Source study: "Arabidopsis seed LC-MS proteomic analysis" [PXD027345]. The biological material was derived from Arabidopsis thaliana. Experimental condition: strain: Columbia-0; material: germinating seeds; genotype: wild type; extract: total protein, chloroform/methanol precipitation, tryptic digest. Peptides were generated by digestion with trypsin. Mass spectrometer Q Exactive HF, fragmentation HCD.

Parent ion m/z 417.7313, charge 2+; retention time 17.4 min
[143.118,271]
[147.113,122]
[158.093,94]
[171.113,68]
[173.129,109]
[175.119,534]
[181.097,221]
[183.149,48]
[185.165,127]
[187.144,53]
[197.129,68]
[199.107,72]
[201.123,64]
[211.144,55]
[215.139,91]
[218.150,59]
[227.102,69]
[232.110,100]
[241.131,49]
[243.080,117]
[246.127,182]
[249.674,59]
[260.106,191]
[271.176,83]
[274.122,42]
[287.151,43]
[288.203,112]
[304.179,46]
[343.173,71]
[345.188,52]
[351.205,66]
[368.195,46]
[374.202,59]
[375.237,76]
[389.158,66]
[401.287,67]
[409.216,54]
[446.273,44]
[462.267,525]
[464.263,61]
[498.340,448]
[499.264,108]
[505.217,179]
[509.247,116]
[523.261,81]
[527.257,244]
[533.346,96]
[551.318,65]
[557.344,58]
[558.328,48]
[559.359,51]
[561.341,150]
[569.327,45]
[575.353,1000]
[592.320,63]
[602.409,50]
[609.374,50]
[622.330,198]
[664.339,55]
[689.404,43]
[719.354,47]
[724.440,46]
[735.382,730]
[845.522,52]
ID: VC[Carbamidomethyl]LSSIR (near certain, 99%)
Modified residues: carbamidomethylation on C2
Theoretical neutral mass: 833.4429 Da
Error: +6.1 ppm
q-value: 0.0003
Peak annotations: 158.093: y1-NH3, 173.129: LS-CO internal, 175.119: y1, 201.123: LS internal, 232.110: a2, 246.127: C[Carbamidomethyl]L-CO internal, 260.106: b2, 271.176: y2-NH3, 274.122: C[Carbamidomethyl]L internal, 288.203: y2, 368.195: y6 2+, 375.237: y3, 409.216: p-NH3 2+, 462.267: y4, 557.344: y5-H2O, 558.328: y5-NH3, 575.353: y5, 735.382: y6